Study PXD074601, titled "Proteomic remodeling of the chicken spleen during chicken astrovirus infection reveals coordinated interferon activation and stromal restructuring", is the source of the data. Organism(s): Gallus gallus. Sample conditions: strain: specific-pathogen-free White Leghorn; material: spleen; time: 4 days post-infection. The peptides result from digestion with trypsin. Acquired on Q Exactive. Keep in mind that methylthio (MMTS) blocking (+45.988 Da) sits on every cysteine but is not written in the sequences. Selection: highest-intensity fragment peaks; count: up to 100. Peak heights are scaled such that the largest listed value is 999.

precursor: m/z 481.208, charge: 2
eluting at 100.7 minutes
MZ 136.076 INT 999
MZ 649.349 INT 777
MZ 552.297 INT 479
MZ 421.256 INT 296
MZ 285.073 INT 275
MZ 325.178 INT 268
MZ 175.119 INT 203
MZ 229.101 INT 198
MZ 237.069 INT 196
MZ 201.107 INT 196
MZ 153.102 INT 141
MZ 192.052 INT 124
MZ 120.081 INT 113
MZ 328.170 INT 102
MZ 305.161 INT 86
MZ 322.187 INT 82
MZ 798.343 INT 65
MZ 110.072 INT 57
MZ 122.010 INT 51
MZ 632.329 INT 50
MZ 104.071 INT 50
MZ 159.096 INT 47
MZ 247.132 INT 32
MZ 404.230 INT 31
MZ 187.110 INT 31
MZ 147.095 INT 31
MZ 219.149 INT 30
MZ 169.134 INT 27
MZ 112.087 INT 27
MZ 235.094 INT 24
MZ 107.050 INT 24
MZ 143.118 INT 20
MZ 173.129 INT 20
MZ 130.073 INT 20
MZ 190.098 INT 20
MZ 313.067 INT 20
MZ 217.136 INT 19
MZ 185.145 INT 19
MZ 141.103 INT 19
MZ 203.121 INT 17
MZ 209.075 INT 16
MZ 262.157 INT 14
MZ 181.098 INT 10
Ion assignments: {"y1": 175.119, "y2": 322.187, "y3": 421.256, "y4": 552.297, "y5": 649.349, "y5²⁺": 325.178, "y6": 798.343, "b2": 313.067, "y2-NH3": 305.161, "y3-NH3": 404.230, "a2": 285.073, "int(PM-CO)": 201.107, "int(PM)": 229.101, "int(PMV)": 328.170, "R-NH3 immonium": 112.087, "F immonium": 120.081, "Y immonium": 136.076}
ID: YCPMVFR
P(correct): 0.99
Molecular formula: C43H64N10O9S3
Theoretical neutral mass: 960.4020 Da
Backbone bonds with an ion: 6 of 6
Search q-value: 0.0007
Protein: Phosphatidylinositol 5-phosphate 4-kinase type-2 alpha (PIP4K2A, Q5F356)
Species: Gallus gallus
Observed mass: 960.401 Da
Specificity: one end was not made by the enzyme
Residues whose order the peaks leave open: none